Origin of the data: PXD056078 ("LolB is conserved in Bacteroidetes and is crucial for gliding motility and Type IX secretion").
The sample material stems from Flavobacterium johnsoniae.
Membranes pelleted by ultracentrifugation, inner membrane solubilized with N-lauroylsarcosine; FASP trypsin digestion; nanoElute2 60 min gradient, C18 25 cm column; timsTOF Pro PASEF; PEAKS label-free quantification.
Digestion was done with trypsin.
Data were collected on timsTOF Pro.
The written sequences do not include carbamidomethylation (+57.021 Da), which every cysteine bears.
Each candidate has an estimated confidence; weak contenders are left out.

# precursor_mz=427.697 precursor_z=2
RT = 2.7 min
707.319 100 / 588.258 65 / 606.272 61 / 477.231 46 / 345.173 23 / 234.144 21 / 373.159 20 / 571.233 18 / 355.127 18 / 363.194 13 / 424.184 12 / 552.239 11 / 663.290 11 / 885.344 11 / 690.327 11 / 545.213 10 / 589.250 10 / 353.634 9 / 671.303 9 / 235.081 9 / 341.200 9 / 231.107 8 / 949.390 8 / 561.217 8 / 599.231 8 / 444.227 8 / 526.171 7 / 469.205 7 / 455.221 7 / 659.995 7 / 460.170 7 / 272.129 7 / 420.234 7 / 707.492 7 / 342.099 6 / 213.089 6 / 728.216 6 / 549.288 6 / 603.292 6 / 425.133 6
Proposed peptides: {"FTENESK": "99%"}
Modified residues: none
Formula: C36H55N9O15
Explained intensity: 53%
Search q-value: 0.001
Source protein: alpha-L-fucosidase (Fjoh_2040, A5FIA5)
Residues: 258-264
Organism: Flavobacterium johnsoniae
Measured neutral mass: 853.379 Da
Annotated peaks: y2 (234.144), y3-H2O (345.173), internal ENES (460.170), y4 (477.231), y5-H2O (588.258), y5-NH3 (589.250), y5 (606.272), y6 (707.319)